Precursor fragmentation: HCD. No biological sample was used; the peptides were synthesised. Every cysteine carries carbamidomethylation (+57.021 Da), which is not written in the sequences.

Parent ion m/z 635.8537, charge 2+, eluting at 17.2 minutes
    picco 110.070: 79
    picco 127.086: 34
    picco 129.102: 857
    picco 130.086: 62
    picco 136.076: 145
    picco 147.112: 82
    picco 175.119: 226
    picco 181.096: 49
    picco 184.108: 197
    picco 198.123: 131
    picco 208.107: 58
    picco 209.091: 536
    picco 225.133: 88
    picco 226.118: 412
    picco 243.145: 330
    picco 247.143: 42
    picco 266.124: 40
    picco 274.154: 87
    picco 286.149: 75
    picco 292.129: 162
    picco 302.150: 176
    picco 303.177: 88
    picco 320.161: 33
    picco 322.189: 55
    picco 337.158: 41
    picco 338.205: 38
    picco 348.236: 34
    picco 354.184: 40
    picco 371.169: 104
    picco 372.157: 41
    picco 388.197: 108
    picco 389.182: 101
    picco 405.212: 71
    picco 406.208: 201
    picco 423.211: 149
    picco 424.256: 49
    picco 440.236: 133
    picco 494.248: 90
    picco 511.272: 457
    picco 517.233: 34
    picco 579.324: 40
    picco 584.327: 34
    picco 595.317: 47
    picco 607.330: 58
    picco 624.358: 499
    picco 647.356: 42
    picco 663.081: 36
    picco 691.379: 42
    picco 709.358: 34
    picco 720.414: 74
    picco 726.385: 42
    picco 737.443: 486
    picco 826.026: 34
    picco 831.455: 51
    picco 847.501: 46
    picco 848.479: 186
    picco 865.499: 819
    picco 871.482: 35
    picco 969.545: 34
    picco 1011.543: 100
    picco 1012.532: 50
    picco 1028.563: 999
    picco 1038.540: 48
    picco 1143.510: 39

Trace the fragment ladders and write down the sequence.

Precursor m/z 635.8537, charge 2+, neutral mass 1269.693 Da.

From the C-terminus, the y series, with water plus one proton (19.018) as its origin:
y1 175.119: +156.101 = R
y2 303.177: +128.058 = Q
y3 440.236: +137.059 = H
y4 511.272: +71.036 = A
y5 624.358: +113.086 = L/I
y6 737.443: +113.085 = L/I
y7 865.499: +128.056 = Q
y8 1028.563: +163.064 = Y
From the last y ion to the intact peptide (MH+): 242.14 = a gap that may be E + L/I, or K + N (this step gives no order)

b series (read from the N-terminus; start 1.007, a proton):
b2 243.145: +242.138 = a gap that may be E + L/I, or K + N (this step gives no order)
b3 406.208: +163.063 = Y
b5 647.356: +241.148 = a gap that may be L/I + Q (this step gives no order)

These steps get as far as (242.138 Da)YQLLAHQR, leaving the gaps open. Any L could be I.

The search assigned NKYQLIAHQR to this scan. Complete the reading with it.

242.138 Da is NK, whose residues add up to 242.138.
The peptide's calculated mass is 1269.694 Da.

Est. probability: 99%
What each peak is:
- y1, 175.119
- y2, 303.177
- y3, 440.236
- y4, 511.272
- y5, 624.358
- y6, 737.443
- y7, 865.499
- y8, 1028.563
- b2, 243.145
- b3, 406.208
- b5, 647.356
- y2-NH3, 286.149
- y3-NH3, 423.211
- y4-NH3, 494.248
- y5-NH3, 607.330
- y6-NH3, 720.414
- y7-NH3, 848.479
- y8-NH3, 1011.543
- b2-H2O, 225.133
- b2-NH3, 226.118
- b3-H2O, 388.197
- b3-NH3, 389.182
- internal-HQ, 266.124
- internal-YQ, 292.129
- internal-IAH, 322.189
- internal-YQL, 405.212
- H immonium, 110.070
- Y immonium, 136.076